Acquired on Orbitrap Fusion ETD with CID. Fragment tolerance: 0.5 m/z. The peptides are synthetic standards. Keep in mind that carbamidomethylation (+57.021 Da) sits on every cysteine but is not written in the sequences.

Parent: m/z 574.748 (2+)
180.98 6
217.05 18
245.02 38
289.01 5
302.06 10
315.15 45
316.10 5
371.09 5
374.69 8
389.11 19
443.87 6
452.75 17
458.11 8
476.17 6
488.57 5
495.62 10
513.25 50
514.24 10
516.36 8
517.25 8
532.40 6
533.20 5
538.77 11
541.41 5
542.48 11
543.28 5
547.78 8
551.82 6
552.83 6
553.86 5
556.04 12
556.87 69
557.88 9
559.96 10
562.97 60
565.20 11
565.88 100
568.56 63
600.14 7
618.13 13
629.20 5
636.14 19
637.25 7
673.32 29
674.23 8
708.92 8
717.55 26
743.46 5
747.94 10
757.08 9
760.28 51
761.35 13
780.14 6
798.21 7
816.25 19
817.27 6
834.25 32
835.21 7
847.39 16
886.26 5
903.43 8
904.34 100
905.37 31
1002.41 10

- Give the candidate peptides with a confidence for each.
  DEGSSCPTPAK, firm

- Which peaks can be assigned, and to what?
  {"565.88": "prec-H2O^2+", "904.34": "y9", "760.28": "y7", "513.25": "y5", "315.15": "y3", "245.02": "b2", "834.25": "b8", "905.37": "y9 13C", "673.32": "y6", "816.25": "b8-H2O", "389.11": "b4", "636.14": "b6", "217.05": "a2", "452.75": "y9^2+", "847.39": "y8", "761.35": "y7 13C", "618.13": "b6-H2O", "1002.41": "b10", "514.24": "y5 13C", "302.06": "b3", "458.11": "b5-H2O", "674.23": "y6 13C", "637.25": "b6 13C", "835.21": "b8 13C", "817.27": "b8-H2O 13C", "476.17": "b5", "371.09": "b4-H2O"}

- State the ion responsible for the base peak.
  The ion prec-H2O^2+ accounts for m/z 565.88: the whole peptide after loss of water.

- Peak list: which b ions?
  b2, b3, b4, b5, b6, b8 and b10.

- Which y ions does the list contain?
  y3, y5, y6, y7, y8 and y9.